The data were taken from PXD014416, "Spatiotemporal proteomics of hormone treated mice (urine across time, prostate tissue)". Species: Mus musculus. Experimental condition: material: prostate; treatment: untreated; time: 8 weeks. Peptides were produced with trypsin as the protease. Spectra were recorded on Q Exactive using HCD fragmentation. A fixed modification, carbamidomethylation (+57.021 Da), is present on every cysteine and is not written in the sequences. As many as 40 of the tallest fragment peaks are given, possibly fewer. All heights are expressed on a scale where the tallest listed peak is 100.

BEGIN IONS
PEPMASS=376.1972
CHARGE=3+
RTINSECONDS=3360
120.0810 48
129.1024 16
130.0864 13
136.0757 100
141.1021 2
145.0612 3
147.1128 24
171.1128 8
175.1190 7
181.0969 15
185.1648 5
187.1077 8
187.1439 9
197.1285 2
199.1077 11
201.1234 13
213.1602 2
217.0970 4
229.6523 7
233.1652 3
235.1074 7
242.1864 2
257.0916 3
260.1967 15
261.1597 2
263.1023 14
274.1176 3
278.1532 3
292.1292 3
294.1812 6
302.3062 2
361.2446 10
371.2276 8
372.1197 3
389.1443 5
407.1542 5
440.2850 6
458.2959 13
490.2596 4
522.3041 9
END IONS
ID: FDVSGYPTIK
Estimated probability: 50%
Alternatives: FDVSGYPTLK, probability 50%
Precursor neutral mass: 1125.570 Da
Marked peaks (top candidate): 147.1128 = y1 +K, 260.1967 = y2 +I, 361.2446 = y3 +T, 458.2959 = y4 +P, 229.6523 = y4²⁺, 490.2596 = y9²⁺, 263.1023 = b2 +FD, 129.1024 = y1-H2O, 130.0864 = y1-NH3, 242.1864 = y2-H2O, 440.2850 = y4-H2O, 235.1074 = a2, 145.0612 = internal-SG, 171.1128 = internal-PT-CO, 181.0969 = internal-PT-H2O, 187.1077 = internal-VS, 199.1077 = internal-PT, 120.0810 = imm(F), 136.0757 = imm(Y)